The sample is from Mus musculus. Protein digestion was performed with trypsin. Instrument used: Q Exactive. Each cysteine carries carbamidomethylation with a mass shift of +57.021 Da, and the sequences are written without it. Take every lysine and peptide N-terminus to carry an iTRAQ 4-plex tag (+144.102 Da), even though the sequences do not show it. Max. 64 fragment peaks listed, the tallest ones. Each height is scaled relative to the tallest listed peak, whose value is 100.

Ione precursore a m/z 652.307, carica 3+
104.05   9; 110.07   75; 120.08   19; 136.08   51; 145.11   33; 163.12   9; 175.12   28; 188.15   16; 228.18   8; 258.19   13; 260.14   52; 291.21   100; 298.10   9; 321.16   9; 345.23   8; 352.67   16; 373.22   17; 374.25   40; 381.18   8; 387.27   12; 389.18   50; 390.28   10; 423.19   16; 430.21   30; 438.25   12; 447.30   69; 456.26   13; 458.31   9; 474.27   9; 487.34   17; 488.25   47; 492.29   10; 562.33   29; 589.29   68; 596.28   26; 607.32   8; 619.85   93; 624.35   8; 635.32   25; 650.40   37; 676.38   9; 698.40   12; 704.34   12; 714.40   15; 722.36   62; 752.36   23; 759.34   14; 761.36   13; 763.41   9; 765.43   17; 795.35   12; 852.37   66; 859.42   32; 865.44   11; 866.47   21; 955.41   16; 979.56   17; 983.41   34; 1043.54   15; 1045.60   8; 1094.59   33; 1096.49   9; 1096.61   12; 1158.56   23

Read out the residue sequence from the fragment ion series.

Precursor at m/z 652.307 and 3+, hence neutral mass 1953.899 Da.

Here is the y series, read from the C-terminus and starting from water plus a proton (19.018):
y1 291.21: +272.19 = K(+144.10)
y2 390.28: +99.07 = V
y3 447.30: +57.02 = G
y4 562.33: +115.03 = D
y5 722.36: +160.03 = C(+57.02)
y6 859.42: +137.06 = H
From the final y ion to the whole peptide (MH+): 1095.49 = a gap, not read here

b ions, from the N-terminus, starting at a proton (1.007):
b2 389.18: +388.17 = a gap, perhaps D + E, or M(+15.99) + P, after taking off the terminal +144.10
b3 488.25: +99.07 = V
b4 635.32: +147.07 = F
b5 795.35: +160.03 = C(+57.02)
b6 852.37: +57.02 = G
b7 983.41: +131.04 = M
b8 1096.49: +113.08 = L/I

Together the steps give [gap 388.17]VFCGMLHCDGVK, with each open stretch written as its mass. I and L are not distinguished.

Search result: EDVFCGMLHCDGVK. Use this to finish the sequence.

- [iTRAQ4plex]-ED: calculated 388.172, observed 388.17
Calculated mass 1953.899 Da; observed 1953.899 Da.

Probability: 0.98
Peak assignments: imm. M at 104.05, imm. H at 110.07, imm. F at 120.08, cleaved tag at 145.11, y1 at 291.21, internal HC at 298.10, b2 at 389.18, y2 at 390.28, y6++ at 430.21, y3 at 447.30, b3 at 488.25, y4 at 562.33, a4 at 607.32, b4 at 635.32, y5 at 722.36, b5 at 795.35, b6 at 852.37, y6 at 859.42, a7 at 955.41, b7 at 983.41, b8 at 1096.49